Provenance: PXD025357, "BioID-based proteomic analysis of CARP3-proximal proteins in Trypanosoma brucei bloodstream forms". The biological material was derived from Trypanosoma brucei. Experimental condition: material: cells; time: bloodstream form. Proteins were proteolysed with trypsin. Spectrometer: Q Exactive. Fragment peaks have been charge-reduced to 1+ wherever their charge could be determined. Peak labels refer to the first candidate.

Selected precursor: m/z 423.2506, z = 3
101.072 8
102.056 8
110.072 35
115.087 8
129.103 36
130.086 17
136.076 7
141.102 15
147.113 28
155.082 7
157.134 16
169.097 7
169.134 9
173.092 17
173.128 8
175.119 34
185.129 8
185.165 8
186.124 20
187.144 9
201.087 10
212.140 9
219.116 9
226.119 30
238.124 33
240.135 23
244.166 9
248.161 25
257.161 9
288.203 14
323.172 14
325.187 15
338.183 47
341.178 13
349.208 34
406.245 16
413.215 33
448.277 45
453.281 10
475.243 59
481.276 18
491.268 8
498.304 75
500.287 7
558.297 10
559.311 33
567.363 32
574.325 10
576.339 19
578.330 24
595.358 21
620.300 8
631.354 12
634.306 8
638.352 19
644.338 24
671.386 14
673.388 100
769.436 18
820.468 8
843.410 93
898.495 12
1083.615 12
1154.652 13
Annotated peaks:
101.07  imm Q
129.10  y1-H2O+
130.09  y1-NH3+
147.11  y1+
157.13  a2+
185.13  b2+
212.14  b4-H2O++
226.12  internal-AGP
248.16  y2+
323.17  internal-PPQ
325.19  internal-PQV
349.21  y3+
448.28  y4+
481.28  b5-NH3+
498.30  b5+
559.31  y5-NH3+
567.36  a6+
576.34  y5+
578.33  b6-NH3+
595.36  b6+
673.39  y6+
820.47  b8+
898.50  y9+
1083.62  y10+
1154.65  y11+
First choice: LAK[Carbamidomethyl]AGPPQVTTK 85%
Formula: C56H98N16O17
Theoretical neutral mass: 1266.7296 Da
Error: +0.3 ppm
Explained intensity: 48%
From protein: Kinesin-like protein (Tb10.61.1750, Q388B7)
Protein's organism: Trypanosoma brucei
Precursor neutral mass: 1266.730 Da